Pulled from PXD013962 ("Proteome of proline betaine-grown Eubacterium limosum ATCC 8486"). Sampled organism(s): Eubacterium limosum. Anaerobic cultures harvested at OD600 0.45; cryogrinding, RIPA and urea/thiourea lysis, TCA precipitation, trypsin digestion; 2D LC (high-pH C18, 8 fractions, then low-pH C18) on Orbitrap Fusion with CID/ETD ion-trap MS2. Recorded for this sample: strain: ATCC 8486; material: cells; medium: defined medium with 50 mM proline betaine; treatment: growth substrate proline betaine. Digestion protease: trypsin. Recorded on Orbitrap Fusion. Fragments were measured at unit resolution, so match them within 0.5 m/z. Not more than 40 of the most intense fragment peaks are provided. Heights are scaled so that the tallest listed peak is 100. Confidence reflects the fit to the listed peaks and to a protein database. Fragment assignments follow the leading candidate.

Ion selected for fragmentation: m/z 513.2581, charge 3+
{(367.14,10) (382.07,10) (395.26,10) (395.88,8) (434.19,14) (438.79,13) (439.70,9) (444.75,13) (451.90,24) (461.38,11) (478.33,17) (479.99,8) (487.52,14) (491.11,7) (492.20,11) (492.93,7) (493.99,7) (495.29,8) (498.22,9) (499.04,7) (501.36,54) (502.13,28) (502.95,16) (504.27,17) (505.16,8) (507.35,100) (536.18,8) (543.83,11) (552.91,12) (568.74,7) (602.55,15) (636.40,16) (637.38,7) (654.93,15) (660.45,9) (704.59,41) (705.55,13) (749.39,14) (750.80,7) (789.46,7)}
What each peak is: y3 = 434.19, y5 = 636.40, y6 = 749.39, y8^2 = 498.22, b7 = 789.46, b7^2 = 395.26, b8^2 = 451.90, b10^2 = 552.91, b11^2 = 602.55, prec-18^3 = 507.35, y5 M+1 = 637.38
Sequences that fit:
#1 AHYGNFVLTTVC(cam)R, probability 0.95
Chemical formula: C68H104N20O19S | Monoisotopic mass: 1536.7507 Da | Bonds covered: 5 of 12 | Residues whose order the peaks leave open: A1-N5, F6-V7, C12-R13